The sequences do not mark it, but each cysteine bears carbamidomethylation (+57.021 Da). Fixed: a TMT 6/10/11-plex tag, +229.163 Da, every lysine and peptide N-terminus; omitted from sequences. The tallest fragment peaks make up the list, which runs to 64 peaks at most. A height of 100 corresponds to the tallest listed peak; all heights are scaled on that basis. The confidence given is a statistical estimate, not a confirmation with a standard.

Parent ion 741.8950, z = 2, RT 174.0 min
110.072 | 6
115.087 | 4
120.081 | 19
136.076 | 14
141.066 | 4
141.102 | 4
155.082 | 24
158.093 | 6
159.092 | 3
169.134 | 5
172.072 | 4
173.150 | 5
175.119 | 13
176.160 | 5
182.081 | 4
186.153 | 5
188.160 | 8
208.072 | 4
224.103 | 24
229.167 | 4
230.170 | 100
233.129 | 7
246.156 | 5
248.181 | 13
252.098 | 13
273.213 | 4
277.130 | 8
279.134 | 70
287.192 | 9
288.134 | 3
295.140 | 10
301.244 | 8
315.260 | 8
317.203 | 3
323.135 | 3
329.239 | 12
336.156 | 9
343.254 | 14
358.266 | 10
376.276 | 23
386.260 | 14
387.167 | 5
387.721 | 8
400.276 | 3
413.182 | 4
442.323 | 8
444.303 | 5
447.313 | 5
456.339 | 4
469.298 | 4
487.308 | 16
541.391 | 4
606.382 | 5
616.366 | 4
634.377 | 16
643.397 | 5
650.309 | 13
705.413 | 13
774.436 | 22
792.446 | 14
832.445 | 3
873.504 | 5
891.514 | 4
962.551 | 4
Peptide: GVTFASVAANGPY [0.99]
Formula: C65[13C]4H104N15[15N]O20
Theoretical neutral mass: 1481.7717 Da
Precursor error: +2.5 ppm
Explained intensity: 52%
Backbone bonds with an ion: 11 of 12
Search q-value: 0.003
Protein: Light harvesting protein (Lhcf59, R1BTM8)
Species: Emiliania huxleyi
Precursor neutral mass: 1481.775 Da
Specificity: one end was not made by the enzyme
Order not fixed by the main ion series: A9-N10
Labelled peaks: y1 at 182.081; y2 at 279.134; y3 at 336.156; b1 at 287.192; b2 at 386.260; b3 at 487.308; b4 at 634.377; b5 at 705.413; b6 at 792.446; b7 at 891.514; b8 at 962.551; b3-H2O at 469.298; b4-H2O at 616.366; b6-H2O at 774.436; b7-H2O at 873.504; a2 at 358.266; a4 at 606.382; immonium F at 120.081; immonium Y at 136.076; intact tag at 230.170

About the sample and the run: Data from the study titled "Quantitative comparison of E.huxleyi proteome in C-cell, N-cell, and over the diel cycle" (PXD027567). Material from Emiliania huxleyi was analysed. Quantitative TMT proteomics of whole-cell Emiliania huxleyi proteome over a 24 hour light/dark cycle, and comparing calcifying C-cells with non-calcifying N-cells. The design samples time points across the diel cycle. Cells sonicated in SDS buffer, FASP/on-filter tryptic digest, TMT labelling, C18 desalting; nanoLC (EASY-nLC 1000, C18, 4 h gradient) on Q Exactive HF. Protease: trypsin. Spectra from Q Exactive HF, fragmentation method HCD.